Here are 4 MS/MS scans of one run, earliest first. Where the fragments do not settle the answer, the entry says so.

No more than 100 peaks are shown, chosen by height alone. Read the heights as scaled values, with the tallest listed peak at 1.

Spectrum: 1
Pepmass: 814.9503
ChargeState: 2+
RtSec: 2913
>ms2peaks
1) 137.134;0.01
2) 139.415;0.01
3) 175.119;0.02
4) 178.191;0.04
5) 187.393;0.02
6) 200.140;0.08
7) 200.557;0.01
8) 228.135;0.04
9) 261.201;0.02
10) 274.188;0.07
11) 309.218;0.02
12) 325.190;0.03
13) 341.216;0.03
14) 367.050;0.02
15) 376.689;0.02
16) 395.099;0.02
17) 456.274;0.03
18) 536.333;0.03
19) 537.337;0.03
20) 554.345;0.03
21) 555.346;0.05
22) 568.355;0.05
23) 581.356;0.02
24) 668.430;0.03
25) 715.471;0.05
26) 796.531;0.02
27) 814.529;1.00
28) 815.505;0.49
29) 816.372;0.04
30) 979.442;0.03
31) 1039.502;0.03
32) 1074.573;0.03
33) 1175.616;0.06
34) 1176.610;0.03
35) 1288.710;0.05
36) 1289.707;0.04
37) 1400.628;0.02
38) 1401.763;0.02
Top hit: NILLTNEQLESARK
Est. probability: 90%
Peak labels: 1074.573 [y(9)]; 1175.616 [y(10)]; 1288.710 [y(11)]; 1401.763 [y(12)]; 228.135 [b(2)]; 341.216 [b(3)]; 555.346 [b(5)]; 537.337 [b(5)-H2O]; 200.140 [a(2)]; 1176.610 [y(10) 13C]; 1289.707 [y(11) 13C]

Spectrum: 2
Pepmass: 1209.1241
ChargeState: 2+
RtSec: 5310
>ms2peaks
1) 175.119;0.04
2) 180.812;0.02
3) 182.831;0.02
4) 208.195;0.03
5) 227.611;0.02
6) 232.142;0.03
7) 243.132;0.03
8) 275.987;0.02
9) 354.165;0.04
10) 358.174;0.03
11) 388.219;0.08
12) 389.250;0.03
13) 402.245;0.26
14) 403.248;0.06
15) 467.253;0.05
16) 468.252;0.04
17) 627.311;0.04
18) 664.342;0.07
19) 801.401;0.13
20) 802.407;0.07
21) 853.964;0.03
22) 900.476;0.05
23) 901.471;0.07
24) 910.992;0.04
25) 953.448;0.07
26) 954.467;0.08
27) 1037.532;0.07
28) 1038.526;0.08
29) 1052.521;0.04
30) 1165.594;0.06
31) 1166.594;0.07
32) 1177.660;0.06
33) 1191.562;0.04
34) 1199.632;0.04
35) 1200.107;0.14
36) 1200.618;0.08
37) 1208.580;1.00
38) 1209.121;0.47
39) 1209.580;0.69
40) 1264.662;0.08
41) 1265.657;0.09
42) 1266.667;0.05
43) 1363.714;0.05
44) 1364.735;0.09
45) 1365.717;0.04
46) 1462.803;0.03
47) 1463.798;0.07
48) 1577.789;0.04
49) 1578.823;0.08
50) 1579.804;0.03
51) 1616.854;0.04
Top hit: unknown

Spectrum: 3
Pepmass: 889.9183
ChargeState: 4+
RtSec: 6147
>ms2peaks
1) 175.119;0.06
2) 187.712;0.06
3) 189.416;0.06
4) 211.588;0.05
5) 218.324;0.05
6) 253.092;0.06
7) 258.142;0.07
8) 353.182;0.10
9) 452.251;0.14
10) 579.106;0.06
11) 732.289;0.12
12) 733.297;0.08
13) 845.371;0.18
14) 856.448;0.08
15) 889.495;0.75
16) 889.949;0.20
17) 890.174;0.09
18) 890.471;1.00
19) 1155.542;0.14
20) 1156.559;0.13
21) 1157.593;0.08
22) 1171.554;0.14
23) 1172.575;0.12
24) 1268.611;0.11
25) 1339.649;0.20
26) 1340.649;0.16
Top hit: no reliable match

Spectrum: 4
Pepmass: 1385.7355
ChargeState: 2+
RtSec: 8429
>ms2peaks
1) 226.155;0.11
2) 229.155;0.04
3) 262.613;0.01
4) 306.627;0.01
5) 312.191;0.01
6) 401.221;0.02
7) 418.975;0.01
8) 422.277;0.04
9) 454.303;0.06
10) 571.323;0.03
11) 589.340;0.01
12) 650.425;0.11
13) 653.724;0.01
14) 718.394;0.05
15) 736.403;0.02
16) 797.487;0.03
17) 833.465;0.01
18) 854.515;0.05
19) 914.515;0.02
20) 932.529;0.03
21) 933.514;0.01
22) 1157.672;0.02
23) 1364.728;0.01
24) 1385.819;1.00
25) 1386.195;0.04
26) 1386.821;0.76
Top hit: GDVVIVLTGWRPGSGFTNTM[Oxidation]RVVPVP
Est. probability: 60%
Peak labels: 312.191 [y(3)]; 914.515 [y(8)]; 797.487 [b(8)]; 854.515 [b(9)]

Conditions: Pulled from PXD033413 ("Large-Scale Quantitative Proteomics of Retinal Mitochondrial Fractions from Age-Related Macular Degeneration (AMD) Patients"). Sample origin: Homo sapiens. Label-free quantitative proteomics of organelle (mitochondria)-enriched fractions of retinal pigment epithelium from human donor eyes, comparing donors without AMD (Minnesota Grading System stage 1) with donors with early AMD (stage 2). The aim is to find dysregulation of the RPE mitochondrial proteome during the transition from healthy aging to early AMD. Experimental condition: material: retinal pigment epithelium, organelle-enriched fraction; clinical group: no AMD (Minnesota Grading System stage 1). Proteolytic enzyme: trypsin. Which instrument? Orbitrap Fusion Lumos.